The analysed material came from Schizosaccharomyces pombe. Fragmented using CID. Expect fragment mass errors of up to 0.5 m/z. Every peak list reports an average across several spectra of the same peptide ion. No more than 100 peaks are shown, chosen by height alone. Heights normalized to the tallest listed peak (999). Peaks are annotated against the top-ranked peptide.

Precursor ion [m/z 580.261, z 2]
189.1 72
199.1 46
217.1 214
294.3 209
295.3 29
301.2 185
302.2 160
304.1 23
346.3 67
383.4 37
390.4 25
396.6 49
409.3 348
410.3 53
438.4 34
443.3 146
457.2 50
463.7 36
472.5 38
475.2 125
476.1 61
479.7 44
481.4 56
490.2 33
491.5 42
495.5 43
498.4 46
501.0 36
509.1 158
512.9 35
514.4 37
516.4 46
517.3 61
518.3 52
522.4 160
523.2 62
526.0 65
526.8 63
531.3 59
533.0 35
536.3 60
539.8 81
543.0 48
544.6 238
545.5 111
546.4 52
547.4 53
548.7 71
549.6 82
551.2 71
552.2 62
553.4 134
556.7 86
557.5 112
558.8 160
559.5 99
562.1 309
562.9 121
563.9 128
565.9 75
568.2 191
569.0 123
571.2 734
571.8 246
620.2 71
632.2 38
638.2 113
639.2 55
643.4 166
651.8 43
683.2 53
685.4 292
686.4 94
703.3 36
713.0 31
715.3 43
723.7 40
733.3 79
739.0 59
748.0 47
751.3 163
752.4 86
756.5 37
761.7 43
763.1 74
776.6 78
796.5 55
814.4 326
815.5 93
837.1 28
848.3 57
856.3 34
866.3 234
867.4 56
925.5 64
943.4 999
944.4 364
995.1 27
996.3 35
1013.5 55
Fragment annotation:
m/z 943.4: y7
m/z 571.2: prec-H2O^2
m/z 944.4: y7+i
m/z 409.3: y3
m/z 814.4: y6
m/z 685.4: y5
m/z 866.3: b7
m/z 217.1: b2
m/z 294.3: y2
m/z 751.3: b6
m/z 522.4: y4
m/z 475.2: b4
m/z 638.2: b5
m/z 686.4: y5+i
m/z 815.5: y6+i
m/z 752.4: b6+i
m/z 733.3: b6-H2O
m/z 189.1: a2
m/z 620.2: b5-H2O
m/z 925.5: y7-H2O
m/z 848.3: b7-H2O
m/z 867.4: b7+i
m/z 639.2: b5+i
m/z 796.5: y6-H2O
m/z 1013.5: b8
m/z 410.3: y3+i
m/z 457.2: b4-H2O
m/z 199.1: b2-H2O
Potential peptides:
#1 SEEEYIDFK (0.99)
Elemental formula: C52H74N10O20 | Intensity explained: 49% | Cleavages seen: 7 of 8 | Protein: Uncharacterized transporter C36.03c (SPBC36.03c, O59700) | Stretches of unproven order: S1-E2